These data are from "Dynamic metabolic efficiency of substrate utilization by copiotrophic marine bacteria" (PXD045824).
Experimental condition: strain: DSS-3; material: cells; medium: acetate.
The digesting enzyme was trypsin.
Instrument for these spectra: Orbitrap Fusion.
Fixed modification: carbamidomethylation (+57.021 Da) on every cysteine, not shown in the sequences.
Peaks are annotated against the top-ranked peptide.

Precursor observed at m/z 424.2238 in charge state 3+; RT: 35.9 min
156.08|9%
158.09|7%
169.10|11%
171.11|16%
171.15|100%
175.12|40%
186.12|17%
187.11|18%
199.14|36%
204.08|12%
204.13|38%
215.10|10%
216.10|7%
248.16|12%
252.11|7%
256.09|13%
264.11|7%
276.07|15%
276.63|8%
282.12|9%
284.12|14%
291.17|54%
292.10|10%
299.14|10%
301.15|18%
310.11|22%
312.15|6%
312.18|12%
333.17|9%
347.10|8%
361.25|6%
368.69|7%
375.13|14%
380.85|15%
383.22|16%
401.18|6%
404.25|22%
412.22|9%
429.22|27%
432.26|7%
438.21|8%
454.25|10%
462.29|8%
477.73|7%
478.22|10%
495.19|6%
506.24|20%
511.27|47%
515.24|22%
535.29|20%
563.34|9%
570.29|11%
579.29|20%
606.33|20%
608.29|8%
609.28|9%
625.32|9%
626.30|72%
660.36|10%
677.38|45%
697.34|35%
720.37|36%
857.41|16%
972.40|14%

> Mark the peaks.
{"186.12": "y2-H2O", "187.11": "y2-NH3", "204.13": "y2", "291.17": "y3", "301.15": "int. KGN(deam)", "310.11": "int. GN(deam)H", "333.17": "b6++", "368.69": "b7++", "404.25": "y4", "429.22": "y8++", "438.21": "int. KGN(deam)H", "477.73": "y9-H2O++", "478.22": "y9-NH3++", "506.24": "y10-H2O++", "515.24": "y10++", "535.29": "y5", "570.29": "y11-H2O++", "579.29": "y11++", "606.33": "y6", "720.37": "y7"}

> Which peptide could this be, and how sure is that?
IKGN(deam)HNAMLSGK (highly likely, 95%)

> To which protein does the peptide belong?
Electron transfer flavoprotein-ubiquinone oxidoreductase (SPO0316, Q5LXA0, Ruegeria pomeroyi), residues 334 to 345.